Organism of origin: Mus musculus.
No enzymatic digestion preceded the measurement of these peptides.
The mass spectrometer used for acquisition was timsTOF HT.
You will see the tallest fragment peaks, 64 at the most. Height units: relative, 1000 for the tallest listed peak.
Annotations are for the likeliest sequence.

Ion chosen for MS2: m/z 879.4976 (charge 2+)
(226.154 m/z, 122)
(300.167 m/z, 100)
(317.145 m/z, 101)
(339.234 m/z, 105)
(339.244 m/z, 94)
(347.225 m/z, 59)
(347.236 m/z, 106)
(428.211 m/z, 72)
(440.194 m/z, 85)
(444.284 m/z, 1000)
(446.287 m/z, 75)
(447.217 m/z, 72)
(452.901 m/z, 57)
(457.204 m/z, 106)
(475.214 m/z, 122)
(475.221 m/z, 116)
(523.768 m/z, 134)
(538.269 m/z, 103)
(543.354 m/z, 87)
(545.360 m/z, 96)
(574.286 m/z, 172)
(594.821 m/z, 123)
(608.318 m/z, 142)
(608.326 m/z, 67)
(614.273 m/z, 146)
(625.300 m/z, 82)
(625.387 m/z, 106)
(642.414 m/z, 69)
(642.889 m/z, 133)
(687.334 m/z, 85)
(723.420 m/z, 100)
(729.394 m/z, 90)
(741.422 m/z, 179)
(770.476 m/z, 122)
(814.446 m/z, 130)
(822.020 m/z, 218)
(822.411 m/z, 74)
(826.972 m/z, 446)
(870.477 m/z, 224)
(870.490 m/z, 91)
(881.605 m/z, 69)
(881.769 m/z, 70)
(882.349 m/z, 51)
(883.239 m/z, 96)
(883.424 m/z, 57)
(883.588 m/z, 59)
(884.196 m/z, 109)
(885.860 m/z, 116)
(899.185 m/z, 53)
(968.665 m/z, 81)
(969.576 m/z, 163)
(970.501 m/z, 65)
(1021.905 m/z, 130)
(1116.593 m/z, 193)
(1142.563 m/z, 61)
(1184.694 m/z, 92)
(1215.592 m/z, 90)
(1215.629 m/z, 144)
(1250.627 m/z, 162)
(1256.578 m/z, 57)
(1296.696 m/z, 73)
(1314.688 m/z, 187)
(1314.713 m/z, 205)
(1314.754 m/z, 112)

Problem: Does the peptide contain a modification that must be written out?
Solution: No modification to report.

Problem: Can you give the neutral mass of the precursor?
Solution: Subtract 1.00728 from the m/z and multiply the result by 2: 1756.981 Da.

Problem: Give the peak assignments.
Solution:
y4 444.284
b18^2 826.972
b15 1314.713
b6 574.286
y11 969.576
b14 1215.629
b14^2 608.318
b5 475.214
y8 770.476
int(PK) 226.154
b5-H2O 457.204
y6-NH3 625.387
b3 317.145
y13 1184.694
prec-H2O^2 870.490
y5 543.354
b15-H2O 1296.696
a5 447.217
y6 642.414
b11-H2O 970.501
y3 347.225

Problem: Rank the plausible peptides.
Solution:
  STQSAVSKAGAGAVVPKLS | 99%

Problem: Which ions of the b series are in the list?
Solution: b3, b5, b6, b14, b15 and b18.

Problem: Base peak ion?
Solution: The signal at m/z 444.284 corresponds to y4, namely the last 4 residues (PKLS), charge 1+.

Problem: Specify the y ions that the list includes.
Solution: y3, y4, y5, y6, y8, y11 and y13.